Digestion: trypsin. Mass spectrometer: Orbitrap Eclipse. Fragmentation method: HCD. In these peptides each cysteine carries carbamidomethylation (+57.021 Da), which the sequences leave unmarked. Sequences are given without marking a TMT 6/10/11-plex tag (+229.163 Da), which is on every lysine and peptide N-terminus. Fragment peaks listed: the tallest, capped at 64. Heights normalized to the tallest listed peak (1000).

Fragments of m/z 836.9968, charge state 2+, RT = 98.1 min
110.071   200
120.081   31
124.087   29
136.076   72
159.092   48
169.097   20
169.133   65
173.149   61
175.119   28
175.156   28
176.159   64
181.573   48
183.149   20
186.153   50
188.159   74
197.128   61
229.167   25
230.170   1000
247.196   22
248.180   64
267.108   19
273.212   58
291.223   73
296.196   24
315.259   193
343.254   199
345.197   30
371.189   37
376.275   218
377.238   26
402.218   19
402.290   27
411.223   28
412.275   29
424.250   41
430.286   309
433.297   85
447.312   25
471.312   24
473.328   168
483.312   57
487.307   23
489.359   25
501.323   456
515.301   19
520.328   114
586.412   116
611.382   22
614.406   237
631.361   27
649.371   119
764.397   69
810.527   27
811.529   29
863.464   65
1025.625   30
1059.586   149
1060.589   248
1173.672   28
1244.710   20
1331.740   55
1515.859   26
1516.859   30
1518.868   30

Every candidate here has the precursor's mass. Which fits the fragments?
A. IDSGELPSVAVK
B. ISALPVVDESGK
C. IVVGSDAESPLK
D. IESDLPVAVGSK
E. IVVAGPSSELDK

ISALPVVDESGK, labeled B. The number of matched b and y ions is 2 for A, 12 for B, 4 for C, 3 for D and 2 for E.

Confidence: secure, 99%
Fragment ions:
169.133 int. PV-CO
197.128 int. PV
230.170 whole tag
296.196 int. PVV
315.259 a1
343.254 b1
376.275 y1
402.290 a2
411.223 int. PVVD
412.275 b2-H2O
430.286 b2
433.297 y2
473.328 a3
483.312 b3-H2O
501.323 b3
520.328 y3
586.412 a4
614.406 b4
631.361 y4-H2O
649.371 y4
764.397 y5
810.527 b6
863.464 y6
1059.586 y8